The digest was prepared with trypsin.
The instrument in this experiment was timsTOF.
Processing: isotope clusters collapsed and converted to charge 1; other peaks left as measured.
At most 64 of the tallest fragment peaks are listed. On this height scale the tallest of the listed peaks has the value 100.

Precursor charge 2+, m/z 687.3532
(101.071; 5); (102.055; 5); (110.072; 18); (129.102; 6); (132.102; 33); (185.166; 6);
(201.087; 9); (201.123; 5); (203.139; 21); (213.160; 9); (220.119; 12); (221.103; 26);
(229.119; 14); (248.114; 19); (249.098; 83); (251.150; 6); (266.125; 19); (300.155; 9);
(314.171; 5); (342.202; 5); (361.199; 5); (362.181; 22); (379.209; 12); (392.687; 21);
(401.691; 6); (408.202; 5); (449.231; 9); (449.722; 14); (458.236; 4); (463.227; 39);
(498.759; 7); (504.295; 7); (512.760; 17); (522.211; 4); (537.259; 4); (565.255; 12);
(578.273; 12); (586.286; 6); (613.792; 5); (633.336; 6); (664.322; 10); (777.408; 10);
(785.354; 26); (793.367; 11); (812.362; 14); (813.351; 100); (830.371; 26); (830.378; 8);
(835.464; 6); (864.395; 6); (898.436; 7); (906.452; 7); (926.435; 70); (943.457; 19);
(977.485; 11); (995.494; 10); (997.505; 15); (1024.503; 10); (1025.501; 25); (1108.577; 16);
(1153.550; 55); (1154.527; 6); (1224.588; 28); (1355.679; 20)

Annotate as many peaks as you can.
y(1) at 132.10 | y(2) at 203.14 | y(8) at 835.46 | y(9) at 995.49 | y(10) at 1108.58 | b(2) at 266.13 | b(3) at 379.21 | b(7) at 830.37 | b(8) at 943.46 | b(10)^2 at 586.29 | y(3)-H2O at 314.17 | y(9)-H2O at 977.49 | b(2)-H2O at 248.11 | b(2)-NH3 at 249.10 | b(3)-H2O at 361.20 | b(3)-NH3 at 362.18 | b(4)-NH3 at 522.21 | b(7)-H2O at 812.36 | b(7)-NH3 at 813.35 | b(8)-NH3 at 926.44 | b(8)-H2O^2 at 463.23 | b(9)-H2O at 1024.50 | b(9)-NH3 at 1025.50 | b(9)-H2O^2 at 512.76 | b(10)-H2O at 1153.55 | b(10)-NH3 at 1154.53 | b(11)-H2O at 1224.59 | a(1) at 101.07 | LV-CO internal at 185.17 | EA internal at 201.09 | VE-CO internal at 201.12 | LV internal at 213.16 | VE internal at 229.12 | HL internal at 251.15 | VEA internal at 300.16 | LVE internal at 342.20 | imm E at 102.06 | imm H at 110.07

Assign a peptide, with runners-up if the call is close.
QHLC[+57.0215]GPHLVEAL (firm)

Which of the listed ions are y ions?
y1, y2, y8, y9 and y10.

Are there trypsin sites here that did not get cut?
Zero.